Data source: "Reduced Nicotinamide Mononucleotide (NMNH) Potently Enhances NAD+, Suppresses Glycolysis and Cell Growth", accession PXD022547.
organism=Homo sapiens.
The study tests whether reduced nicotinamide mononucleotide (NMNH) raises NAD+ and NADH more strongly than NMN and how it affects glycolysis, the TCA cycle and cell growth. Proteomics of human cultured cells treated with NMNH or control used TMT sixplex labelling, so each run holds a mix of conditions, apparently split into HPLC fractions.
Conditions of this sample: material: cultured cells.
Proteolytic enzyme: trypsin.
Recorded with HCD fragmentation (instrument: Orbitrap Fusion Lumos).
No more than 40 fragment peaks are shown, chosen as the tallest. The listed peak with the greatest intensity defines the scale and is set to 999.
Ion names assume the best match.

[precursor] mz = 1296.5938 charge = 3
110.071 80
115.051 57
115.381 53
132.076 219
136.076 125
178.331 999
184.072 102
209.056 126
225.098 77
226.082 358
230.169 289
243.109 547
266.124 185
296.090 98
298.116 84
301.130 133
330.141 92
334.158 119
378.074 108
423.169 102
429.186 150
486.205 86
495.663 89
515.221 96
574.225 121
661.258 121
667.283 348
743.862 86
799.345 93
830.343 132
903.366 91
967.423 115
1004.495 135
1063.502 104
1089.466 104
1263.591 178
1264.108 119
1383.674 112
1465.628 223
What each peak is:
ion	m/z
y5	667.28
y6 +Y	830.34
y11	1465.63
y14 2+ +GQK[+229.1629]	1004.50
y18 2+	1263.59
b2 +NQ	243.11
b3 +S	330.14
b5 +QG	515.22
b2-H2O	225.10
b2-NH3	226.08
b6-NH3	661.26
b8-NH3	903.37
int. QH	266.12
int. HY	301.13
int. NQW	429.19
H immonium	110.07
Y immonium	136.08
whole tag	230.17
Call: NQSQGYNQWQQGQFWGQK[+229.1629]PWSQHYHQGYY
Match confidence: 90%
Chemical formula: C176[13C]4H236N49[15N]O49
Error: -0.5 ppm
Explained intensity: 52%
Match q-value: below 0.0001
Protein: Heterogeneous nuclear ribonucleoprotein U (HNRNPU, Q00839)
Residues whose order the peaks leave open: N1-Q2, Q4-G5, Y6-Q11, G12-W15, G16-K18, P19-H23, H25-Y29